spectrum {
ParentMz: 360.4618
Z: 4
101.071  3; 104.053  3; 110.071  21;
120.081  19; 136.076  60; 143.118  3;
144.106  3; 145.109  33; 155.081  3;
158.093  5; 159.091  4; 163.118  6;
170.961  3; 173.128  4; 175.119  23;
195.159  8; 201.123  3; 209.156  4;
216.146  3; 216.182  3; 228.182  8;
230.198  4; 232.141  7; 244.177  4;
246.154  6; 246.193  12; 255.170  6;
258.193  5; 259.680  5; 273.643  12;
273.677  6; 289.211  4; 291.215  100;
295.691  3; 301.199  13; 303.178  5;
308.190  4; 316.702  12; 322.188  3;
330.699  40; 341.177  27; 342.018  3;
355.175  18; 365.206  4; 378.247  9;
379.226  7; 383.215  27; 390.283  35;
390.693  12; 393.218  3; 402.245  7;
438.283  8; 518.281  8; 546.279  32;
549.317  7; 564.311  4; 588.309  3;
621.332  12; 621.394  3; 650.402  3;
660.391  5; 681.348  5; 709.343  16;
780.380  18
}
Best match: [iTRAQ4plex]-THYYAVAVVK[iTRAQ4plex]
How sure: 0.99
Competing matches: none
Precursor mass error: -3.0 ppm; Cleavages seen: 7 of 9; Residues whose order the peaks leave open: V6-V8
Interpreted peaks:
291.215 → y1
390.283 → y2
246.154 → b1
383.215 → b2
546.279 → b3
273.643 → b3^2
709.343 → b4
355.175 → b4^2
780.380 → b5
390.693 → b5^2
365.206 → b2-H2O
518.281 → a3
681.348 → a4
110.071 → immonium H
136.076 → immonium Y
145.109 → cleaved tag

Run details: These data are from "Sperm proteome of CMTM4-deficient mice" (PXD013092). The sample was obtained from Mus musculus. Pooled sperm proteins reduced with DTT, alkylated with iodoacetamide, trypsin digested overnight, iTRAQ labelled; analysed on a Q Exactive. Experimental condition: material: sperm; itraq mix: Cmtm4 knockout and wild type. Peptides were generated by digestion with trypsin. Data acquired on Q Exactive.